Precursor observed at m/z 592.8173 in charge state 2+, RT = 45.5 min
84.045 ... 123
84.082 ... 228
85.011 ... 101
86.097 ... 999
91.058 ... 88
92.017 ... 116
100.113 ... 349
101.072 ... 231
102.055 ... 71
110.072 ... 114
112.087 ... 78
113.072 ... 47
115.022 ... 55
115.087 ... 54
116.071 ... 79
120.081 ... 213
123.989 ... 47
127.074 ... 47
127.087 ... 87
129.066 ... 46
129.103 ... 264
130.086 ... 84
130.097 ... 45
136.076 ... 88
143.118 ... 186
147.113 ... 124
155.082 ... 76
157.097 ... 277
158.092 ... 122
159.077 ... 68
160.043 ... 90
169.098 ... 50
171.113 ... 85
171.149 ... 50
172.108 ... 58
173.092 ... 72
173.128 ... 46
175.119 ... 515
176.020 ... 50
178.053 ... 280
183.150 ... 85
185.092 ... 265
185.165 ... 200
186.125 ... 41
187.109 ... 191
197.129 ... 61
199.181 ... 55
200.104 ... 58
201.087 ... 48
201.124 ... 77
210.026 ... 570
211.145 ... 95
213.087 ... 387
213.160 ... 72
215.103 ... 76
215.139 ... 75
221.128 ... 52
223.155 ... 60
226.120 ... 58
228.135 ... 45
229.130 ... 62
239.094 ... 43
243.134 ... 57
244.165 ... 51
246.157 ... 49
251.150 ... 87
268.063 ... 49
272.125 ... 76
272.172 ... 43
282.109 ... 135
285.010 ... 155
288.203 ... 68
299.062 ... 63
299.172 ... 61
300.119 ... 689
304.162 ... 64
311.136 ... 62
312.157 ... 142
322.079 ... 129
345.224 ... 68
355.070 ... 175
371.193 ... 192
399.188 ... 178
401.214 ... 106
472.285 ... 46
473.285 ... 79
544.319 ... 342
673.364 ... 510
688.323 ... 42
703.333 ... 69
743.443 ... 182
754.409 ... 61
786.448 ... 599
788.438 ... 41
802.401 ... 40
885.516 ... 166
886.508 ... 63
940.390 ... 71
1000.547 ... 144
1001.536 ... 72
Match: SPDVIEAQVAR
Match probability: 99%
Elemental formula: C50H85N15O18
Precursor error: +0.3 ppm
Share of listed intensity explained: 45%
Cleavages seen: 9 of 10
From protein: Enoyl-CoA hydratase (MSMEG_5639, A0R3Y5)
Residues whose order the peaks leave open: S1-P2
Assigned peaks: 84.045 [imm. E-H2O], 86.097 [imm. L/I], 101.072 [imm. Q], 102.055 [imm. E], 112.087 [imm. R-NH3], 157.097 [a2], 158.092 [y1-NH3], 175.119 [y1], 185.092 [b2], 229.130 [y2-NH3], 246.157 [y2], 272.125 [a3], 282.109 [b3-H2O], 299.172 [int AQV], 300.119 [b3], 312.157 [int PDV], 345.224 [y3], 371.193 [a4], 399.188 [b4], 473.285 [y4], 544.319 [y5], 673.364 [y6], 786.448 [y7], 885.516 [y8], 1000.547 [y9]

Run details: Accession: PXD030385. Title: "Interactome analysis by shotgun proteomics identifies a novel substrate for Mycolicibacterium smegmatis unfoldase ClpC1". organism=Mycolicibacterium smegmatis MC2 155. Recorded for this sample: strain: MC2155; treatment: anti-FLAG co-immunoprecipitation. The digestion used trypsin. What were the spectra measured on? Q Exactive.